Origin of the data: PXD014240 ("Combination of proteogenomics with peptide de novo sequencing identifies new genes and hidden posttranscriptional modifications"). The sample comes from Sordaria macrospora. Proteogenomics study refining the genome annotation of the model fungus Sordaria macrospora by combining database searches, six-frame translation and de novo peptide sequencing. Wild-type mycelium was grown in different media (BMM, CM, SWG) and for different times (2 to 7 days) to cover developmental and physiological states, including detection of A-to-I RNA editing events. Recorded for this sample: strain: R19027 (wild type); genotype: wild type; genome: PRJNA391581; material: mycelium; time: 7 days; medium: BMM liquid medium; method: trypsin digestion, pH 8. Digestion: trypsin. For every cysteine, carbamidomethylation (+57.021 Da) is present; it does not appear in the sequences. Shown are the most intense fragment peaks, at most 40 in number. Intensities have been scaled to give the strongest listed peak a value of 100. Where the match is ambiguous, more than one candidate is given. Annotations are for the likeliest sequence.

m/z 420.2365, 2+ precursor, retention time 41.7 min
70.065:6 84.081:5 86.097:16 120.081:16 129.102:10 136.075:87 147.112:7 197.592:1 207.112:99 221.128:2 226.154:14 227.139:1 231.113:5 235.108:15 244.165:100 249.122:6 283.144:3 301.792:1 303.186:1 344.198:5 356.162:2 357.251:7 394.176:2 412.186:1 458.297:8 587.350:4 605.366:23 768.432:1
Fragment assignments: 70.065 [imm. P], 84.081 [imm. K-NH3], 86.097 [imm. L/I], 120.081 [imm. F], 129.102 [y1-H2O], 136.075 [imm. Y], 147.112 [y1], 207.112 [a2], 221.128 [int FT-CO], 226.154 [y2-H2O], 227.139 [y2-NH3], 231.113 [int FT-H2O], 235.108 [b2], 244.165 [y2], 249.122 [int FT], 303.186 [y5++], 357.251 [y3], 394.176 [int YFT-H2O], 412.186 [int YFT], 458.297 [y4], 587.350 [y5-H2O], 605.366 [y5], 768.432 [y6]
Putative peptide: AYFTIPK [moderate]; alternatively AYFTLPK [very weak]
The sequence fits with Ile and with Leu.